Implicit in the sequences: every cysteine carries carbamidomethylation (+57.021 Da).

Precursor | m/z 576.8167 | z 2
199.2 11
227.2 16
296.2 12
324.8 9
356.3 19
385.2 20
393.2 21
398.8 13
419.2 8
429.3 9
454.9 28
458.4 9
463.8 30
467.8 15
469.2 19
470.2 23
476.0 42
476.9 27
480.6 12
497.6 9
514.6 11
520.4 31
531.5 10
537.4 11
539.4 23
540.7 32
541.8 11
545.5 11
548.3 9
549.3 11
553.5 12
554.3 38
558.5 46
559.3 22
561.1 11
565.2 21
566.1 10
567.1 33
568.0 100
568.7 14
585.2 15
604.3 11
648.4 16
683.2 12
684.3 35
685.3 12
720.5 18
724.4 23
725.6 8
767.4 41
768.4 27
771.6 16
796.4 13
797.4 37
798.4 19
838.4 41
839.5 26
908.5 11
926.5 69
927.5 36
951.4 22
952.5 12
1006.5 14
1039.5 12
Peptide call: LLELVDHGEK (0.99)
Modified residues: none | Elemental formula: C51H85N13O17 | Monoisotopic mass: 1151.6186 Da | Intensity explained: 37% | Bonds covered: 7 of 9 | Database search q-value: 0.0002 | From protein: Calnexin (KP509_17G045700, A0A8T2SXH7) | Protein positions: 443-452 | Species: Ceratopteris richardii | Neutral mass: 1151.619 Da
What each peak is: 568.0: p-H2O++, 926.5: y8+, 797.4: y7+, 927.5: y8+ M+1, 684.3: y6+, 520.4: y9++, 463.8: y8++, 470.2: y4+, 798.4: y7+ M+1, 469.2: b4+, 356.3: b3+, 227.2: b2+, 585.2: y5+, 1006.5: b9+, 1039.5: y9+, 685.3: y6+ M+1, 199.2: a2+

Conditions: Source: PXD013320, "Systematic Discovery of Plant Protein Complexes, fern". Species sampled: Ceratopteris richardii. Conditions of this sample: run type: fraction series; material: frond extract; extract: native extract, size exclusion chromatography. Digestion protease: trypsin. Analysis was carried out on Orbitrap Fusion. Fragments were measured at unit resolution, so match them within 0.5 m/z.